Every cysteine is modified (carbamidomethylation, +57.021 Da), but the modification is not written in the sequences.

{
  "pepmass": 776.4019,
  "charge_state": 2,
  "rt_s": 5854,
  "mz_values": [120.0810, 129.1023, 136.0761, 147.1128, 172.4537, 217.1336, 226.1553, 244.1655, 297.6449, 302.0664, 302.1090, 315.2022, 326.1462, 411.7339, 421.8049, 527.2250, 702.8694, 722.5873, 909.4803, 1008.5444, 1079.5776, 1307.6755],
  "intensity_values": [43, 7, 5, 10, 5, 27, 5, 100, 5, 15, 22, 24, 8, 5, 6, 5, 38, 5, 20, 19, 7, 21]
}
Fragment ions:
  147.1128 y1
  244.1655 y2
  315.2022 y3
  909.4803 y8
  1008.5444 y9
  1079.5776 y10
  1307.6755 y13
  702.8694 y14(2+)
  129.1023 y1-H2O
  226.1553 y2-H2O
  527.2250 b6-NH3
  217.1336 a2
  326.1462 int PGGN
  120.0810 imm F
Proposed sequence: FPGGNAVNFSVFAPK, probability 0.99
Chemical formula: C74H106N18O19; Monoisotopic mass: 1550.7882 Da; Error: +0.7 ppm; Share of listed intensity explained: 83%; Bonds covered: 8 of 14; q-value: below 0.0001; Protein match: Carbohydrate kinase PfkB domain-containing protein (BSQ49_12375, A0A3Q8CAV6); Location: 24-38

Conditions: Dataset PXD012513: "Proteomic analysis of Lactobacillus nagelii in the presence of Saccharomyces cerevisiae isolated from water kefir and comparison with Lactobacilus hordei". Conditions of this sample: organism: Liquorilactobacillus hordei; strain: TMW 1.1822; material: whole culture cells; treatment: none (single culture); time: 10 hour; medium: water kefir medium. Protein digestion was performed with trypsin. The spectra come from Q Exactive HF, and fragmentation was by HCD.